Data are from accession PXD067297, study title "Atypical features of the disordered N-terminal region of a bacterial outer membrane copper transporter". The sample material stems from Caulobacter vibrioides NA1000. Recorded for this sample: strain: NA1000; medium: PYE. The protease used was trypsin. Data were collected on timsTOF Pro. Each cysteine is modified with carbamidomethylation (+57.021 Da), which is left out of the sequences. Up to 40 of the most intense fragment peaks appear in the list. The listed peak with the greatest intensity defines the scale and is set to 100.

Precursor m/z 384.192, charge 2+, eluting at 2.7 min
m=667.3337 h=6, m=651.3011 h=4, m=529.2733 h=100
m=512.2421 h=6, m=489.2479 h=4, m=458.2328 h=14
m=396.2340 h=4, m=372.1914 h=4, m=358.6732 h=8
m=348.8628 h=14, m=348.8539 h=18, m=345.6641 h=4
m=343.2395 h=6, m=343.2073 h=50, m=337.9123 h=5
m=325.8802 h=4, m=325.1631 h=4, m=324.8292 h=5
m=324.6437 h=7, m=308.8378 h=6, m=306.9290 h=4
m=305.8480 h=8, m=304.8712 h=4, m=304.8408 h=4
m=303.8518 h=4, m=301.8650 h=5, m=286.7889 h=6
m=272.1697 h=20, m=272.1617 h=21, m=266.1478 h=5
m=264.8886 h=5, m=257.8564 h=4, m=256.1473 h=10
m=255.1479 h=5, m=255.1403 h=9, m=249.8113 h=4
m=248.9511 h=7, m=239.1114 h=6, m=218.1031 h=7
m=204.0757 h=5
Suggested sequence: THADAPR (99%)
Mods: none | Molecular formula: C31H50N12O11 | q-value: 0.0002 | Source protein: Urocanate hydratase (hutU, B8H2R9) | Organism: Caulobacter vibrioides
Matched peaks:
m=667.3337 h=6 "n/a", m=651.3011 h=4 "n/a", m=529.2733 h=100 "y5"
m=512.2421 h=6 "y5-NH3", m=489.2479 h=4 "n/a", m=458.2328 h=14 "y4"
m=396.2340 h=4 "n/a", m=372.1914 h=4 "n/a", m=358.6732 h=8 "n/a"
m=348.8628 h=14 "n/a", m=348.8539 h=18 "n/a", m=345.6641 h=4 "n/a"
m=343.2395 h=6 "n/a", m=343.2073 h=50 "y3", m=337.9123 h=5 "n/a"
m=325.8802 h=4 "n/a", m=325.1631 h=4 "n/a", m=324.8292 h=5 "n/a"
m=324.6437 h=7 "n/a", m=308.8378 h=6 "n/a", m=306.9290 h=4 "n/a"
m=305.8480 h=8 "n/a", m=304.8712 h=4 "n/a", m=304.8408 h=4 "n/a"
m=303.8518 h=4 "n/a", m=301.8650 h=5 "n/a", m=286.7889 h=6 "n/a"
m=272.1697 h=20 "y2", m=272.1617 h=21 "n/a", m=266.1478 h=5 "n/a"
m=264.8886 h=5 "n/a", m=257.8564 h=4 "n/a", m=256.1473 h=10 "n/a"
m=255.1479 h=5 "y2-NH3", m=255.1403 h=9 "n/a", m=249.8113 h=4 "n/a"
m=248.9511 h=7 "n/a", m=239.1114 h=6 "b2", m=218.1031 h=7 "n/a"
m=204.0757 h=5 "n/a"